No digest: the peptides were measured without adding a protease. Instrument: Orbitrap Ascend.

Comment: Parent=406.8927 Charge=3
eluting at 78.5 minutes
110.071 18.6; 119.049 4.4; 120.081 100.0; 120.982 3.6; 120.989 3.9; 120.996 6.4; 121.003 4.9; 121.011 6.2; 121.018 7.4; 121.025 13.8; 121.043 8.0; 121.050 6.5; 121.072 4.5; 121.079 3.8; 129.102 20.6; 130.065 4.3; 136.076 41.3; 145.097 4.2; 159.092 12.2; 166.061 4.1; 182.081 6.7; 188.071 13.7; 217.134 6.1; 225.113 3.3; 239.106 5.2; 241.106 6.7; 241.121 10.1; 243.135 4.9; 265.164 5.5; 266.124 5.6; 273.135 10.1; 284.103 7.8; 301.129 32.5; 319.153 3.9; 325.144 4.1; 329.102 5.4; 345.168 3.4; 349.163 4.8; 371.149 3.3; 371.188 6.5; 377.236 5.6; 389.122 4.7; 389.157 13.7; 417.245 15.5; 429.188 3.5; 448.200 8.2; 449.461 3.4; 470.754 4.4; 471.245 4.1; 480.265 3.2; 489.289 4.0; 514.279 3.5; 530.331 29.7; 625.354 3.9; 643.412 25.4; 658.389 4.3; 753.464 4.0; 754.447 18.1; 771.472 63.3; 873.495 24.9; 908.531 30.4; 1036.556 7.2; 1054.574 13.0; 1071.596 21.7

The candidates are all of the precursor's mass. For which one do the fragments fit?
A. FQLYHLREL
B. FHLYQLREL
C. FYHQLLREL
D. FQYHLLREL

C
Matches (b and y ions) = 4 for A, 5 for B, 7 for C and 5 for D.

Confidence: 0.99
Assignments: 417.245 (y3); 530.331 (y4); 643.412 (y5); 771.472 (y6); 908.531 (y7); 1071.596 (y8); 448.200 (b3); 243.135 (y2-H2O); 753.464 (y6-H2O); 754.447 (y6-NH3); 377.236 (y6-H2O++); 1054.574 (y8-NH3); 266.124 (HQ internal); 273.135 (YH-CO internal); 301.129 (YH internal); 429.188 (YHQ internal); 110.071 (Imm-H); 120.081 (Imm-F); 136.076 (Imm-Y)